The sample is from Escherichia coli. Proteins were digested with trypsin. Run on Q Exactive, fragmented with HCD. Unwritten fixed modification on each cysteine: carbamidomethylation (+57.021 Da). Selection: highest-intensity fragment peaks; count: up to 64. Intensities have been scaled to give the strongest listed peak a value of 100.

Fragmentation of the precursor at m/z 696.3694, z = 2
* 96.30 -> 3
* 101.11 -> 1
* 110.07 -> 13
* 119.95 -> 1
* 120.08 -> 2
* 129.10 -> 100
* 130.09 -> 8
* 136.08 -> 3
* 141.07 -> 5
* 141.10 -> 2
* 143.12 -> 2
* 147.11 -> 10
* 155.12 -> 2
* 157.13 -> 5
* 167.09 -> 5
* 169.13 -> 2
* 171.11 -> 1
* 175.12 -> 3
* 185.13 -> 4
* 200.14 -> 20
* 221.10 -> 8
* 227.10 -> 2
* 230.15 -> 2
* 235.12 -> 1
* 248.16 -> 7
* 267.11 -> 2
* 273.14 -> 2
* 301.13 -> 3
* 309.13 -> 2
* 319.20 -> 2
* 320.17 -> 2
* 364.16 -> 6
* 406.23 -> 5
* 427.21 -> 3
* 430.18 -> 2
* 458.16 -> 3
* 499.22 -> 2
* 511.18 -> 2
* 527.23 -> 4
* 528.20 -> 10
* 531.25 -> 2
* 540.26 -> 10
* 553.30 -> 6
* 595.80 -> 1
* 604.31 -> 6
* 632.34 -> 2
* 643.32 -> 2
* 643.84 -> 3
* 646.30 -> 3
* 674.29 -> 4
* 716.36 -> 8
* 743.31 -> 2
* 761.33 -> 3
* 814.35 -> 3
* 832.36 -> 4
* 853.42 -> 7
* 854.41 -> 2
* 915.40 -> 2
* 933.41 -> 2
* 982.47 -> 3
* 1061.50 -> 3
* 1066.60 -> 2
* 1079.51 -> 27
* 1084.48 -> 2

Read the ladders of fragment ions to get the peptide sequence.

The neutral mass calculated from the precursor m/z 696.3694 and charge 2+ is 1390.724 Da.

y series | from C-terminus | start H2O + H+ (19.018):
y1 147.11: +128.09 = K
y2 248.16: +101.05 = T
y3 319.20: +71.04 = A
y4 406.23: +87.03 = S
y5 553.30: +147.07 = F
y6 716.36: +163.06 = Y
y7 853.42: +137.06 = H
y8 982.47: +129.05 = E
y9 1079.51: +97.04 = P
Last y ion to MH+: 312.22 = a mass that would fit R + R

Putting the steps together: <gap 312.22>PEHYFSATK. This is not a full sequence.

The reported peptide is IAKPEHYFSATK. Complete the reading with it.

312.22 = IAK (calculated 312.216)
Total: 1390.725 Da calculated, 1390.724 Da from the precursor.

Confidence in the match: 0.99
Annotation:
y_1-H2O: 129.10
y_9: 1079.51
immonium H: 110.07
y_9(2+): 540.26
y_1: 147.11
y_1-NH3: 130.09
y_6: 716.36
y_2: 248.16
y_7: 853.42
PEH internal: 364.16
y_10(2+): 604.31
y_5: 553.30
a_2: 157.13
y_4: 406.23
PEHY internal: 527.23
PEHYF internal: 674.29
b_2: 185.13
y_9-H2O: 1061.50
PEHYFS internal: 761.33
y_7(2+): 427.21
immonium Y: 136.08
y_8: 982.47
y_2-H2O: 230.15
y_3: 319.20
y_9-H2O(2+): 531.25
immonium F: 120.08
immonium K: 101.11
y_10-NH3(2+): 595.80